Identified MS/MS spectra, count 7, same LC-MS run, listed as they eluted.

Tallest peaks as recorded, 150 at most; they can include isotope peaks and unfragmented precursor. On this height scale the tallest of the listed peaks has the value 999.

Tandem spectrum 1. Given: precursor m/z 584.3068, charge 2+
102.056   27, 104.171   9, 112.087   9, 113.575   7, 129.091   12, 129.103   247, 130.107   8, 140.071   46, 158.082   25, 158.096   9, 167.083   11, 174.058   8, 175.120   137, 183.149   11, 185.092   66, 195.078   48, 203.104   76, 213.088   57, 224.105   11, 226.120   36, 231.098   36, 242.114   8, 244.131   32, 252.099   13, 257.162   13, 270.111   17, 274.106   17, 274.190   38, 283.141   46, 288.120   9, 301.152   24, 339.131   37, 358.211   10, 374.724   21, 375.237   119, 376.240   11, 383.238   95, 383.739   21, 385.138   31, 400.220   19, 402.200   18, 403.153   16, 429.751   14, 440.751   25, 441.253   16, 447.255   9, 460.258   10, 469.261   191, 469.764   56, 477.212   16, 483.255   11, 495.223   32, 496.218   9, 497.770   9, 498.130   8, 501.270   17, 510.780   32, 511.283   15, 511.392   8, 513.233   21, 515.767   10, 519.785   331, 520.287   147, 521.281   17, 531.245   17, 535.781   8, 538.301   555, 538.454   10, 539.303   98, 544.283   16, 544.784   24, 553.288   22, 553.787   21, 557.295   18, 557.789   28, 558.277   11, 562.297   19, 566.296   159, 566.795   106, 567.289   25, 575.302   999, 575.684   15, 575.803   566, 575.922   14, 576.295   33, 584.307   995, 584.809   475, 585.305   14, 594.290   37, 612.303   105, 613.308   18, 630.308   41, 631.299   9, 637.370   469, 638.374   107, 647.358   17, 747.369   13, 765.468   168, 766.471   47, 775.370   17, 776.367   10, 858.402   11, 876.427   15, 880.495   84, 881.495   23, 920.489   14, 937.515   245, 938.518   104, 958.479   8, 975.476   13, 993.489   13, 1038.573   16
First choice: ETGDKVYTVR
How sure: 0.99
Runners-up: none
Fragment ions:
* 102.056 = a1
* 112.087 = immonium R-17
* 158.096 = y1-17
* 175.120 = y1
* 203.104 = a2
* 213.088 = b2-18
* 231.098 = b2
* 244.131 = int(DK)
* 257.162 = y2-17
* 270.111 = b3-18
* 274.106 = int(TGD)
* 274.190 = y2
* 288.120 = b3
* 301.152 = int(GDK)
* 358.211 = y3-17
* 374.724 = y6-17^2
* 375.237 = y3
* 376.240 = y3 iso1
* 383.238 = y6^2
* 383.739 = y6^2 iso1
* 385.138 = b4-18
* 400.220 = int(GDKV)
* 402.200 = int(TGDK)
* 403.153 = b4
* 440.751 = y7^2
* 441.253 = y7^2 iso1
* 460.258 = y8-18^2
* 469.261 = y8^2
* 469.764 = y8^2 iso1
* 510.780 = y9-18^2
* 511.283 = y9-18^2 iso1
* 513.233 = b5-18
* 519.785 = y9^2
* 520.287 = y4-18
* 521.281 = y4-17
* 531.245 = b5
* 538.301 = y4
* 539.303 = y4 iso1
* 575.302 = precursor-18^2
* 575.803 = precursor-18^2 iso1
* 584.307 = precursor^2
* 584.809 = precursor^2 iso1
* 585.305 = precursor^2 iso2
* 612.303 = b6-18
* 613.308 = b6-18 iso1
* 630.308 = b6
* 637.370 = y5
* 638.374 = y5 iso1
* 765.468 = y6
* 766.471 = y6 iso1
* 775.370 = b7-18
* 776.367 = b7-18 iso1
* 876.427 = b8-18
* 880.495 = y7
* 881.495 = y7 iso1
* 920.489 = y8-17
* 937.515 = y8
* 938.518 = y8 iso1
* 975.476 = b9-18
* 993.489 = b9
* 1038.573 = y9

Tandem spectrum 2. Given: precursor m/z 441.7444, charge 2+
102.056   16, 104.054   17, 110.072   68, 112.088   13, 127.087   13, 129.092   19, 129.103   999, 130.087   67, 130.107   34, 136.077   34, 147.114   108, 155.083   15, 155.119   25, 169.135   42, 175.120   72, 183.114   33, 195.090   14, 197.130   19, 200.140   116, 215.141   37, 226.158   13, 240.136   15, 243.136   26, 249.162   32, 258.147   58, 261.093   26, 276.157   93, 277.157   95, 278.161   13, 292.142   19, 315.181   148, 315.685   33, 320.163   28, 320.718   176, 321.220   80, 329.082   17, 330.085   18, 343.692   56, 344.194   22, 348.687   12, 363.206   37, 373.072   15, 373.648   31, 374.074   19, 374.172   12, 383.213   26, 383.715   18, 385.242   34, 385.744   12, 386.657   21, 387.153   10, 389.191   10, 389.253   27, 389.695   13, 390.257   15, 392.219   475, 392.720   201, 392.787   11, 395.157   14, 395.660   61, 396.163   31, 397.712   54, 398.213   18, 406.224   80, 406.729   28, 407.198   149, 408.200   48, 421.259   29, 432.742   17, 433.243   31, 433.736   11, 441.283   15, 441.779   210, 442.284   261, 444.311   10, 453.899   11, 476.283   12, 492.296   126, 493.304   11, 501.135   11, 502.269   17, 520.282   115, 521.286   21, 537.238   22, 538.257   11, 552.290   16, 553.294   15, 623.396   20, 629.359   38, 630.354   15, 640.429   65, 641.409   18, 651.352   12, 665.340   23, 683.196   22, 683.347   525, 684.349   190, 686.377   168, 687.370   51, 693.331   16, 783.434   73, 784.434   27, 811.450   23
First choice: AKYLMEK
How sure: 0.99
Runners-up: none
Fragment ions:
* 102.056 = immonium E
* 104.054 = immonium M
* 129.103 = y1-18
* 130.087 = y1-17
* 130.107 = y1-18 iso1
* 136.077 = immonium Y
* 147.114 = y1
* 183.114 = b2-17
* 200.140 = b2
* 258.147 = y2-18
* 276.157 = y2
* 363.206 = b3
* 389.191 = y3-18
* 397.712 = y6-17^2
* 398.213 = y6-17^2 iso1
* 406.224 = y6^2
* 406.729 = y6^2 iso1
* 407.198 = y3
* 408.200 = int(YLM)
* 432.742 = precursor-18^2
* 502.269 = y4-18
* 520.282 = y4
* 521.286 = y4 iso1
* 537.238 = int(YLME)
* 665.340 = y5-18
* 683.347 = y5
* 684.349 = y5 iso1
* 811.450 = y6

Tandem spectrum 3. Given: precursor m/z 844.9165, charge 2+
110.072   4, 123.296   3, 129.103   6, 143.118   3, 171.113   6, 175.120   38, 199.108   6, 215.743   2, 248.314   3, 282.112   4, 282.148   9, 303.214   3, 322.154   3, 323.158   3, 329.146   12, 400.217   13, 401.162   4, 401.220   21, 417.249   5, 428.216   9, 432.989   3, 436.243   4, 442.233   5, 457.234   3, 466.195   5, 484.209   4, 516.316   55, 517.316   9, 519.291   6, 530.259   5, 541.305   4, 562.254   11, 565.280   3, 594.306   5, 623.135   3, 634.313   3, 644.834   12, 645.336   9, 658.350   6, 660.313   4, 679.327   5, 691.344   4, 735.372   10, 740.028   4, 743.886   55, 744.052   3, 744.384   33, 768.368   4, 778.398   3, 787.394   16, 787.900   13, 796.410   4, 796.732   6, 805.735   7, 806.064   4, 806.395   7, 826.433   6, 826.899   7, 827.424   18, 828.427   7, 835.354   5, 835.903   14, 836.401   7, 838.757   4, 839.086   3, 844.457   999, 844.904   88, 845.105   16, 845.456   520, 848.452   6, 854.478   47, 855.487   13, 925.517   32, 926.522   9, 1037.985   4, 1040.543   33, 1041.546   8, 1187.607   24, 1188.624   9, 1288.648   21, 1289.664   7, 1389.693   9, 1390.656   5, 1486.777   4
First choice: DSPTTFDAPVKEPER
How sure: 0.99
Runners-up: none
Fragment ions:
* 171.113 = int(PT-28)
* 175.120 = y1
* 199.108 = int(PT)
* 282.112 = b3-18
* 401.162 = b4
* 401.220 = y3
* 484.209 = b5-18
* 530.259 = y4
* 562.254 = int(PTTFD)
* 594.306 = y10^2
* 644.834 = y11^2
* 645.336 = y11^2 iso1
* 658.350 = y5
* 735.372 = y13-17^2
* 743.886 = y13^2
* 744.384 = y13^2 iso1
* 778.398 = y14-18^2
* 787.394 = y14^2
* 787.900 = y14^2 iso1
* 835.354 = b8
* 835.903 = precursor-18^2
* 836.401 = precursor-18^2 iso1
* 854.478 = y7
* 855.487 = y7 iso1
* 925.517 = y8
* 926.522 = y8 iso1
* 1040.543 = y9
* 1041.546 = y9 iso1
* 1187.607 = y10
* 1288.648 = y11
* 1389.693 = y12
* 1486.777 = y13

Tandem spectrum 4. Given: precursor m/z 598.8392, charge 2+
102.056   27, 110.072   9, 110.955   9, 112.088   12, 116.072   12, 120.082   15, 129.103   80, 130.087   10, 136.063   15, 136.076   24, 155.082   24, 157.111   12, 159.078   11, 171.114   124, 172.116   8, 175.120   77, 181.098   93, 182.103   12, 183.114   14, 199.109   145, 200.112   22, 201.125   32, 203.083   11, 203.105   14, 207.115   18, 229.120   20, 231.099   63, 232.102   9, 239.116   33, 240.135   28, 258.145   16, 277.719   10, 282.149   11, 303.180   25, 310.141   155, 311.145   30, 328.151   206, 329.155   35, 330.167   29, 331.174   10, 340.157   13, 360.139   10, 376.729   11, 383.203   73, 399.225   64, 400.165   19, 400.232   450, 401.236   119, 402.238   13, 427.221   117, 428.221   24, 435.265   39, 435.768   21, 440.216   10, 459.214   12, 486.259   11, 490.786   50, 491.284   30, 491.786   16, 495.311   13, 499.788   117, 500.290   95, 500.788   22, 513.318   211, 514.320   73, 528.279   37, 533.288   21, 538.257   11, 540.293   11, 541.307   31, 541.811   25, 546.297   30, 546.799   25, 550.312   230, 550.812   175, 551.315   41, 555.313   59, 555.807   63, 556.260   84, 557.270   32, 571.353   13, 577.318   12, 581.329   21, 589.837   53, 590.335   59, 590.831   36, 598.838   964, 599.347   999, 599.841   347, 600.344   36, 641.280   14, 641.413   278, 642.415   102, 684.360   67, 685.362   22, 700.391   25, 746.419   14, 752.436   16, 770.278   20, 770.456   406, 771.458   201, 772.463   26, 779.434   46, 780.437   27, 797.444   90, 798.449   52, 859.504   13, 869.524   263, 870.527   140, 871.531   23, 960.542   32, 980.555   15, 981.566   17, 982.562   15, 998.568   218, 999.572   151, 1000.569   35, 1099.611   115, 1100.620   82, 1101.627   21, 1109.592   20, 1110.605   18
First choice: PTEVEKIPGAR
How sure: 0.99
Runners-up: none
Fragment ions:
* 102.056 = immonium E
* 112.088 = immonium R-17
* 155.082 = int(PG)
* 157.111 = y1-18
* 171.114 = a2
* 172.116 = a2 iso1
* 175.120 = y1
* 181.098 = b2-18
* 182.103 = b2-18 iso1
* 199.109 = b2
* 200.112 = b2 iso1
* 201.125 = int(EV-28)
* 203.105 = int(TE-28)
* 229.120 = int(EV)
* 231.099 = int(TE)
* 232.102 = int(TE) iso1
* 240.135 = int(EK-18)
* 258.145 = int(EK)
* 303.180 = y3
* 310.141 = b3-18
* 311.145 = b3-18 iso1
* 328.151 = b3
* 329.155 = b3 iso1
* 330.167 = int(TEV)
* 331.174 = int(TEV) iso1
* 376.729 = y7-18^2
* 383.203 = y4-17
* 399.225 = b7^2
* 400.232 = y4
* 401.236 = y4 iso1
* 402.238 = y4 iso2
* 427.221 = b4
* 428.221 = b4 iso1
* 435.265 = y8^2
* 435.768 = y8^2 iso1
* 459.214 = int(TEVE)
* 486.259 = int(EVEK)
* 490.786 = y9-18^2
* 491.284 = y9-18^2 iso1
* 491.786 = y9-18^2 iso2
* 499.788 = y9^2
* 500.290 = y9^2 iso1
* 500.788 = y9^2 iso2
* 513.318 = y5
* 514.320 = y5 iso1
* 538.257 = b5-18
* 541.307 = y10-18^2
* 541.811 = y10-18^2 iso1
* 550.312 = y10^2
* 550.812 = y10^2 iso1
* 551.315 = y10^2 iso2
* 556.260 = b5
* 589.837 = precursor-18^2
* 590.335 = precursor-18^2 iso1
* 590.831 = precursor-18^2 iso2
* 598.838 = precursor^2
* 641.413 = y6
* 642.415 = y6 iso1
* 684.360 = b6
* 685.362 = b6 iso1
* 770.456 = y7
* 771.458 = y7 iso1
* 772.463 = y7 iso2
* 779.434 = b7-18
* 780.437 = b7-18 iso1
* 797.444 = b7
* 798.449 = b7 iso1
* 869.524 = y8
* 870.527 = y8 iso1
* 871.531 = y8 iso2
* 980.555 = y9-18
* 981.566 = y9-18 iso1
* 982.562 = y9-18 iso2
* 998.568 = y9
* 999.572 = y9 iso1
* 1000.569 = y9 iso2
* 1099.611 = y10
* 1100.620 = y10 iso1
* 1101.627 = y10 iso2

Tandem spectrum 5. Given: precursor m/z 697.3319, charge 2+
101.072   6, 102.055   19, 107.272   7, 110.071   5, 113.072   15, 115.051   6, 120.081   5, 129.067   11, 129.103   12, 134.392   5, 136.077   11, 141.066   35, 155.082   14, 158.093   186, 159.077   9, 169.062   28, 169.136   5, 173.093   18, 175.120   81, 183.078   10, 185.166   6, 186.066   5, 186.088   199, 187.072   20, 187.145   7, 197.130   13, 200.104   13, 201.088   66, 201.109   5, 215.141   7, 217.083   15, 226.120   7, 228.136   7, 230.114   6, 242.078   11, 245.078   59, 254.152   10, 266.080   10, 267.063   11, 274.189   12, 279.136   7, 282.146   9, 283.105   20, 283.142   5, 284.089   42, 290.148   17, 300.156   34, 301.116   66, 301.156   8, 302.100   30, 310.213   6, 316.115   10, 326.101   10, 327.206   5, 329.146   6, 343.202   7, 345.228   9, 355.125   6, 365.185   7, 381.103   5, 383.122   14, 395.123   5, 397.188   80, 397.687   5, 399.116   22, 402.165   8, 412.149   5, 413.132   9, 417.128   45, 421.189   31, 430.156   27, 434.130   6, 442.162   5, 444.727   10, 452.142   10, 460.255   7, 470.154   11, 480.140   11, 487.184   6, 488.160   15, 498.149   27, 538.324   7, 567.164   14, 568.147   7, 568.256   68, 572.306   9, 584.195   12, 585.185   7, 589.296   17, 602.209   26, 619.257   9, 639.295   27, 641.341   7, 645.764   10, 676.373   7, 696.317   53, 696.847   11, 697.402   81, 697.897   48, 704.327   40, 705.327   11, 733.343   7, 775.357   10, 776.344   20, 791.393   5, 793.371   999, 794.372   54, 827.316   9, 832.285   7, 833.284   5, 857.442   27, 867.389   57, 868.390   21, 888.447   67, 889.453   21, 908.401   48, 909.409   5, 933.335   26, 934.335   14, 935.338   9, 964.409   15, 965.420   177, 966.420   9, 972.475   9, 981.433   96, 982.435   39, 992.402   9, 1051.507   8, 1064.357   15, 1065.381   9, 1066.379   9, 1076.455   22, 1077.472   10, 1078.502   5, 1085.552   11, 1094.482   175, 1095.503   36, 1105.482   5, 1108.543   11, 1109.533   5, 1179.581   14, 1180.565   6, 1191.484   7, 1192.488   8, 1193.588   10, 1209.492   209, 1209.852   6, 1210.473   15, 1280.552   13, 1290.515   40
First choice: EAVLNYDEDAVR
How sure: 0.90
Runners-up: none
Fragment ions:
* 102.055 = a1
* 136.077 = immonium Y
* 158.093 = y1-17
* 173.093 = a2
* 175.120 = y1
* 183.078 = b2-18
* 201.088 = b2
* 274.189 = y2
* 282.146 = b3-18
* 300.156 = b3
* 301.156 = b3 iso1
* 345.228 = y3
* 460.255 = y4
* 589.296 = y5
* 704.327 = y6
* 705.327 = y6 iso1
* 867.389 = y7
* 868.390 = y7 iso1
* 964.409 = y8-17
* 981.433 = y8
* 982.435 = y8 iso1
* 1193.588 = y10

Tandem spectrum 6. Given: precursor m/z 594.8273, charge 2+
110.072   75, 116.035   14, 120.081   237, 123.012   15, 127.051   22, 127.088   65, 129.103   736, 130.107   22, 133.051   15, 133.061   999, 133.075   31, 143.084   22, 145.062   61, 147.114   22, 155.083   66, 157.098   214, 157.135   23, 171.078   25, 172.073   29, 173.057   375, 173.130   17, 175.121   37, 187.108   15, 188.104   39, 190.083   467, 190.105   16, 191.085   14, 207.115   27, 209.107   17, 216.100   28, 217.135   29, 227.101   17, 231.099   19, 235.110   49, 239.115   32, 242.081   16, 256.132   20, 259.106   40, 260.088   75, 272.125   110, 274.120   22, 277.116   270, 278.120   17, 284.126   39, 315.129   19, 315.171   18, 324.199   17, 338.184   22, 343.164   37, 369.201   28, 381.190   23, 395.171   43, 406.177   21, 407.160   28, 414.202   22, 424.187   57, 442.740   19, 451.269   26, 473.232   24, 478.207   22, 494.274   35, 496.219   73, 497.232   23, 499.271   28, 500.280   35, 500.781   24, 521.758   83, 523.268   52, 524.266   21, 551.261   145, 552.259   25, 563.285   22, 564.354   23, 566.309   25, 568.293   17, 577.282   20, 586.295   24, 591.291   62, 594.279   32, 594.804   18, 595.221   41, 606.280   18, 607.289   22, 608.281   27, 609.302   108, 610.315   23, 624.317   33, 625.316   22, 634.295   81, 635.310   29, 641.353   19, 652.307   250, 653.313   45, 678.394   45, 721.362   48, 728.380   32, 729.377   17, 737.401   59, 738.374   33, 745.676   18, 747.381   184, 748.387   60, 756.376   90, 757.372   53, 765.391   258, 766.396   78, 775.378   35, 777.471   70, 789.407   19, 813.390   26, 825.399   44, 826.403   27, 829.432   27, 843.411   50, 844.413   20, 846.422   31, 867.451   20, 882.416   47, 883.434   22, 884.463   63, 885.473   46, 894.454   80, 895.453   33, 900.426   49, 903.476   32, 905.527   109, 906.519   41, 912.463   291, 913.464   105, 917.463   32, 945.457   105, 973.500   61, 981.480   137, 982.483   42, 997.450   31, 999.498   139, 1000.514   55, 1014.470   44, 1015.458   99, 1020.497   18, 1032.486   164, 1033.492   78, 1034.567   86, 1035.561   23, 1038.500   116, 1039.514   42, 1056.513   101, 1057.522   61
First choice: GPEGAVNIIYR
How sure: 0.90
Runners-up: none
Fragment ions:
* 127.088 = a2
* 155.083 = b2
* 175.121 = y1
* 256.132 = a3
* 284.126 = b3
* 338.184 = y2
* 451.269 = y3
* 564.354 = y4
* 566.309 = y10^2
* 607.289 = b7-18
* 678.394 = y5
* 721.362 = b8-17
* 738.374 = b8
* 777.471 = y6
* 905.527 = y8
* 1034.567 = y9

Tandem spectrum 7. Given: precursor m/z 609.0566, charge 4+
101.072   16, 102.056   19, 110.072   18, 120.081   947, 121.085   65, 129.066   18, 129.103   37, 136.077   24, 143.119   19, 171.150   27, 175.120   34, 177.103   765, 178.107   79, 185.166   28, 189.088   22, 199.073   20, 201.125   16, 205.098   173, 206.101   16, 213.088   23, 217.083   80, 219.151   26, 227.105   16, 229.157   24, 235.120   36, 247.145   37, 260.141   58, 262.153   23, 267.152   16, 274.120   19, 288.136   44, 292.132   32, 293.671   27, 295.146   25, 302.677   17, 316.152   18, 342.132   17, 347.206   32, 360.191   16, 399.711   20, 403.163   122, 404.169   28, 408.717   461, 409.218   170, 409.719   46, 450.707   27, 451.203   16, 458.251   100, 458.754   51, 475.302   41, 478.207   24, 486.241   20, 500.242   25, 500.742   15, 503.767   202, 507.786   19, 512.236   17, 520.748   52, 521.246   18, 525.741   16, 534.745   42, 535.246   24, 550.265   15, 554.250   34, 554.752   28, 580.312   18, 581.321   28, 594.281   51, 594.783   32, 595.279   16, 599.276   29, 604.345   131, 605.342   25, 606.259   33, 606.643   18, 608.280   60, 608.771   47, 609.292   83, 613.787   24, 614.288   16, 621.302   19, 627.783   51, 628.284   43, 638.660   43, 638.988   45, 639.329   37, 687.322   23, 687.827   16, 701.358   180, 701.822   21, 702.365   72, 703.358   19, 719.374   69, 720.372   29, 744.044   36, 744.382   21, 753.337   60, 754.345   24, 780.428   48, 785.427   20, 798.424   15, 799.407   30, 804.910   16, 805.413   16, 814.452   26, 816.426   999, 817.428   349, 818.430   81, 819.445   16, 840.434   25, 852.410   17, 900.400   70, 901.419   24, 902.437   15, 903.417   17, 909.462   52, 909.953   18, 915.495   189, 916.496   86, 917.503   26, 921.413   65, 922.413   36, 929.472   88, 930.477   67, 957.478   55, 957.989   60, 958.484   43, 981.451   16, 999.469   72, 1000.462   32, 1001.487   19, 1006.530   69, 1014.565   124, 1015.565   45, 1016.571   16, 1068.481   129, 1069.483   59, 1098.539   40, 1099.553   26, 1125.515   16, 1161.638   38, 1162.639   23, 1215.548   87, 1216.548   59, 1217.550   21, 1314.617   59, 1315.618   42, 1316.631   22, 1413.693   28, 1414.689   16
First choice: GFSEVPHAGDQFFVVPDEKTAR
How sure: 0.99
Runners-up: none
Fragment ions:
* 101.072 = immonium Q
* 102.056 = immonium E
* 110.072 = immonium H
* 120.081 = immonium F
* 121.085 = immonium F iso1
* 129.066 = int(AG)
* 175.120 = y1
* 177.103 = a2
* 178.107 = a2 iso1
* 189.088 = int(SE-28)
* 199.073 = int(SE-18)
* 205.098 = b2
* 206.101 = b2 iso1
* 213.088 = int(PD)
* 217.083 = int(SE)
* 219.151 = int(FV-28)
* 235.120 = int(PH)
* 247.145 = int(FV)
* 267.152 = int(FF-28)
* 274.120 = b3-18
* 292.132 = b3
* 293.671 = y5-18^2
* 295.146 = int(FF)
* 302.677 = y5^2
* 316.152 = int(SEV)
* 342.132 = int(PDE)
* 347.206 = y3
* 360.191 = y6^2
* 399.711 = y7-18^2
* 403.163 = b4-18
* 404.169 = b4-18 iso1
* 408.717 = y7^2
* 409.218 = y7^2 iso1
* 409.719 = y7^2 iso2
* 458.251 = y8^2
* 458.754 = y8^2 iso1
* 475.302 = y4
* 478.207 = int(PHAGD)
* 507.786 = y9^2
* 554.250 = b11-18^2
* 554.752 = b11-18^2 iso1
* 581.321 = y10^2
* 604.345 = y5
* 627.783 = b12-18^2
* 628.284 = b12-18^2 iso1
* 638.660 = y17^3
* 701.358 = y6-18
* 702.365 = y6-18 iso1
* 719.374 = y6
* 720.372 = y6 iso1
* 798.424 = y7-18
* 799.407 = y7-17
* 804.910 = y14^2
* 805.413 = y14^2 iso1
* 816.426 = y7
* 817.428 = y7 iso1
* 818.430 = y7 iso2
* 840.434 = y15^2
* 915.495 = y8
* 916.496 = y8 iso1
* 917.503 = y8 iso2
* 957.478 = y17^2
* 1014.565 = y9
* 1015.565 = y9 iso1
* 1016.571 = y9 iso2
* 1161.638 = y10
* 1162.639 = y10 iso1

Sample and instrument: Sampled organism(s): Desulfofundulus sp. TPOSR. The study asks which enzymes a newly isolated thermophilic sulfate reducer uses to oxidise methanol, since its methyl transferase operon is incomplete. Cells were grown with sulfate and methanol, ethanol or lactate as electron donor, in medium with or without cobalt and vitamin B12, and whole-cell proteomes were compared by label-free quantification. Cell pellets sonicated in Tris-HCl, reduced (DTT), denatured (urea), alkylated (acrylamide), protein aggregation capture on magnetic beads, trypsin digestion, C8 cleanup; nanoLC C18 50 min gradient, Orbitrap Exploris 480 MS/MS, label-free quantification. Digestion was done with trypsin. Tandem mass spectra were obtained on Orbitrap Exploris 480 by means of HCD fragmentation.